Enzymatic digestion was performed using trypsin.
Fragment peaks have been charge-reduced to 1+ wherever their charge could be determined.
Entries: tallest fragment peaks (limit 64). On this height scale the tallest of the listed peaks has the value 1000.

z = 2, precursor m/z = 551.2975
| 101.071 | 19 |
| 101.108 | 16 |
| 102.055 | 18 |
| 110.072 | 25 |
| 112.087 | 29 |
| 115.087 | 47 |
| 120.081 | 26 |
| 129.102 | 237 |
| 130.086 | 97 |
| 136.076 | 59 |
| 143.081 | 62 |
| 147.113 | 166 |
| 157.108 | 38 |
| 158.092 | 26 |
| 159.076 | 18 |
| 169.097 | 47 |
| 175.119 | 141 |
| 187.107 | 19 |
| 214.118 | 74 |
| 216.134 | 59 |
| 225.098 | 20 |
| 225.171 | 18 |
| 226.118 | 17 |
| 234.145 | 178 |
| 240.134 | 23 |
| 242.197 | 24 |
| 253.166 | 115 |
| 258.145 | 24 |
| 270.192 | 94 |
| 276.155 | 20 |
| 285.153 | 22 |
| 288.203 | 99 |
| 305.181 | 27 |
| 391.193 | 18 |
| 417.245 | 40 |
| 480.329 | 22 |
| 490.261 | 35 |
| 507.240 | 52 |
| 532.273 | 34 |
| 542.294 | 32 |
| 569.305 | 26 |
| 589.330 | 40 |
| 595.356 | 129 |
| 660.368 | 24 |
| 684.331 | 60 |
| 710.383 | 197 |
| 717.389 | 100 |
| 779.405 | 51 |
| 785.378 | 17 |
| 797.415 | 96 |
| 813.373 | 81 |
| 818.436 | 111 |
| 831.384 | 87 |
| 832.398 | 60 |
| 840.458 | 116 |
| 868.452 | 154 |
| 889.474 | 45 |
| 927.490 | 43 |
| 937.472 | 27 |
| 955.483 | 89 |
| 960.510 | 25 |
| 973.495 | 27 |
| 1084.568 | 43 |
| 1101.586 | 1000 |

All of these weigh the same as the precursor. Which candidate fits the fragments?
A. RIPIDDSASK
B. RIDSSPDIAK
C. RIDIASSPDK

A: RIPIDDSASK. Totals of matched b and y ions: 12 for A, 5 for B and 6 for C.

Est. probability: 99%
Labelled peaks: [(101.108, "immonium K"), (112.087, "immonium R-NH3"), (129.102, "y1-H2O"), (130.086, "y1-NH3"), (147.113, "y1"), (216.134, "y2-H2O"), (234.145, "y2"), (242.197, "a2"), (253.166, "b2-NH3"), (270.192, "b2"), (305.181, "y3"), (480.329, "b4"), (507.240, "y5"), (542.294, "p-H2O(2+)"), (595.356, "b5"), (710.383, "b6"), (779.405, "b7-H2O"), (797.415, "b7"), (832.398, "y8"), (840.458, "a8"), (868.452, "b8"), (927.490, "a9"), (937.472, "b9-H2O"), (955.483, "b9"), (1101.586, "p")]